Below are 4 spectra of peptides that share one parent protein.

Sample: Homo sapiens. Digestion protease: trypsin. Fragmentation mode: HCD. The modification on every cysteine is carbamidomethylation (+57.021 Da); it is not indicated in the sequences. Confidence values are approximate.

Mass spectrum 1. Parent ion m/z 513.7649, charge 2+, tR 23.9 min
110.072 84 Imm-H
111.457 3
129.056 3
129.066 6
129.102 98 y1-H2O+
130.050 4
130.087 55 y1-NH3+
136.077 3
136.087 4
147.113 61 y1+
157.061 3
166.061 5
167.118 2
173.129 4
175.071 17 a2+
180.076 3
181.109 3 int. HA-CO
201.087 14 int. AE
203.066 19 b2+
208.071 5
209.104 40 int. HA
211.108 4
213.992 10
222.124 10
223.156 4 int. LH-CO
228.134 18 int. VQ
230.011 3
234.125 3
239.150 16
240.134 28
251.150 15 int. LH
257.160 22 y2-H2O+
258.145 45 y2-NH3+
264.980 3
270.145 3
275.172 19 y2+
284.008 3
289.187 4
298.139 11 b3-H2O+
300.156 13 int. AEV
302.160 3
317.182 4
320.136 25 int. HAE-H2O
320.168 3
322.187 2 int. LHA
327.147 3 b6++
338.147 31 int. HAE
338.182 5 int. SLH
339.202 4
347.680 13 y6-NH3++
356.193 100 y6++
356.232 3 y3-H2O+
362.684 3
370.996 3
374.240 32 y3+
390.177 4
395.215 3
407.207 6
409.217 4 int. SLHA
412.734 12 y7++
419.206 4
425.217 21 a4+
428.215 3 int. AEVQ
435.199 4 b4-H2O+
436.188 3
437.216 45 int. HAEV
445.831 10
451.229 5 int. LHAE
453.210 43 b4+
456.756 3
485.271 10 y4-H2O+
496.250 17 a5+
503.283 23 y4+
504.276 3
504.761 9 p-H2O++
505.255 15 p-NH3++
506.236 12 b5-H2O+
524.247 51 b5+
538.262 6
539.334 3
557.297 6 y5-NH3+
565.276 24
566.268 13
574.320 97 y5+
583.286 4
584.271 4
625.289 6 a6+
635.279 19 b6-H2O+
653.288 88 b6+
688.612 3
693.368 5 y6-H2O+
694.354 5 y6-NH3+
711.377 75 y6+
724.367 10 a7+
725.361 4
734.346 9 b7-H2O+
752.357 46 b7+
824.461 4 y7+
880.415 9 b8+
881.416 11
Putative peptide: DSLHAEVQK
Probability: 99%

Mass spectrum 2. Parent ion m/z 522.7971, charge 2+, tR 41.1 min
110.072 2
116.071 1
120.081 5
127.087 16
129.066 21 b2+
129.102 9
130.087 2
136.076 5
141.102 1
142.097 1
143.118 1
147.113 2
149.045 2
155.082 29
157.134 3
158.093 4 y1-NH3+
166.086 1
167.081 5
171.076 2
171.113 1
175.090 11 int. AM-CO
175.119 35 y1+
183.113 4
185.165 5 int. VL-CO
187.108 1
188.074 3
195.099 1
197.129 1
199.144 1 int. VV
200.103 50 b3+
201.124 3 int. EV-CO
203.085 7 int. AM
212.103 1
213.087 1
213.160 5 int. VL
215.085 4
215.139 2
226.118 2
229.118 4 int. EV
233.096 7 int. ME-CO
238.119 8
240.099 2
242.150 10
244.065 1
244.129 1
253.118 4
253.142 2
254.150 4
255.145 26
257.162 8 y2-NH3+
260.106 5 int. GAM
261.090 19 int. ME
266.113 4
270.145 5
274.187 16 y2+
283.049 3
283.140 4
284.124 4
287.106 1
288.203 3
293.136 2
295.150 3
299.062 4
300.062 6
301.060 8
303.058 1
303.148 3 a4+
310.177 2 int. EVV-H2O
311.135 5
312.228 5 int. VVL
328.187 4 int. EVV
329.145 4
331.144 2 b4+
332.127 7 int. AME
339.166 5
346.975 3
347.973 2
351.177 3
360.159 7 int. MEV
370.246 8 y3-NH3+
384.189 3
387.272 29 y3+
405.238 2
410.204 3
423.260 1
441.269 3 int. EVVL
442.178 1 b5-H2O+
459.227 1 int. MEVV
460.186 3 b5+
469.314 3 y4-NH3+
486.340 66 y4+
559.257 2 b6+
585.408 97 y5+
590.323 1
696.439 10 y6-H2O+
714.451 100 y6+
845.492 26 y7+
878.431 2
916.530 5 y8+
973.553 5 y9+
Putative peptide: AGAMEVVLVR
Probability: 99%

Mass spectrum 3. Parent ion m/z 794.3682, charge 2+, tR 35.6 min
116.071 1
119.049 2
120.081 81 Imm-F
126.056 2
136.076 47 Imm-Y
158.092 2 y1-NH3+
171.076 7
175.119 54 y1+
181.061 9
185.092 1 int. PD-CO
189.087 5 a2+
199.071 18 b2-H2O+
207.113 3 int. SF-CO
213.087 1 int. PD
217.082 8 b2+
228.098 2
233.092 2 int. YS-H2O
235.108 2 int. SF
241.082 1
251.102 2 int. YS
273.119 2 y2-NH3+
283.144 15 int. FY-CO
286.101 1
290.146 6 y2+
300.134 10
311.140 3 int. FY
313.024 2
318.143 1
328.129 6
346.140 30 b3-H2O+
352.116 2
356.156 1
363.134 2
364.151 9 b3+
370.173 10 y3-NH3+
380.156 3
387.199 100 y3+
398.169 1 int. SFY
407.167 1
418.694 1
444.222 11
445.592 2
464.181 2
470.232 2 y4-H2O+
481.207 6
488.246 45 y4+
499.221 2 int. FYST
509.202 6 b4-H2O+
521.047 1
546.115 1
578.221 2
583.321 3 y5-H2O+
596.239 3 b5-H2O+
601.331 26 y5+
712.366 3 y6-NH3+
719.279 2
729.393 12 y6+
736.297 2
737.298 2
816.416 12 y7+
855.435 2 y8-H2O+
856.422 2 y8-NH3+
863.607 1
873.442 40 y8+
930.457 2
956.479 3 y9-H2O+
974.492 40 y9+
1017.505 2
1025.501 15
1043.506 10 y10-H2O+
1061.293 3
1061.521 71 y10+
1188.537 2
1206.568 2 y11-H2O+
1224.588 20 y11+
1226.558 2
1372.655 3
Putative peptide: ESFYSTGSQLTPDR
Probability: 99%

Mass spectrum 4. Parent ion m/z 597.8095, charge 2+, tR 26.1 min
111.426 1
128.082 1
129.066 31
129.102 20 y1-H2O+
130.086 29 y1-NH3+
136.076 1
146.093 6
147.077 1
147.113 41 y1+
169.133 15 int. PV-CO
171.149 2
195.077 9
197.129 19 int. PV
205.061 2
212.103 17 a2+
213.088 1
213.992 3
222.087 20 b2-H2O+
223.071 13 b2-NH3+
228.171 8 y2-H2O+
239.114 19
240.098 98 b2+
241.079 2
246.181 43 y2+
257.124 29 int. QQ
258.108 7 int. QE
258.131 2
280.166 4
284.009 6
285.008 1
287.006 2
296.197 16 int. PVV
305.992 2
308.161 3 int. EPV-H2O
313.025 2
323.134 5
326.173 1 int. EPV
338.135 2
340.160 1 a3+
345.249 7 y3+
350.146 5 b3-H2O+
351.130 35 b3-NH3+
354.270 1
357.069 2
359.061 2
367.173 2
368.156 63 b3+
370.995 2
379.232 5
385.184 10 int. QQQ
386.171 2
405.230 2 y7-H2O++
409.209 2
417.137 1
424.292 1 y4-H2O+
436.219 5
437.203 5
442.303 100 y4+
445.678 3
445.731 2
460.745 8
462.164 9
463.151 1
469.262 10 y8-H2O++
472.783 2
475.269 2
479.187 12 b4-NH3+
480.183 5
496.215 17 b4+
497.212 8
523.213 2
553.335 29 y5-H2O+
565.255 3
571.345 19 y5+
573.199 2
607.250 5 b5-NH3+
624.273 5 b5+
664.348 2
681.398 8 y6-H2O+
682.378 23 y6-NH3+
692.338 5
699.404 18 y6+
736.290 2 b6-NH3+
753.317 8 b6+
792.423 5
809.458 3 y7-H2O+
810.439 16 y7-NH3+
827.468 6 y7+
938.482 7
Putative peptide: [Gln->pyro-Glu]-QQQQQEPVVK
Probability: 99%

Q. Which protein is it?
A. Nuclear receptor ROR-gamma (RORC, P51449).

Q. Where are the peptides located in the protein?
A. DSLHAEVQK (112-120), QQQQQEPVVK (126-135), ESFYSTGSQLTPDR (215-228), AGAMEVVLVR (355-364).

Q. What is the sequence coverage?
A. The covered part amounts to 43 of 518 residues (8%).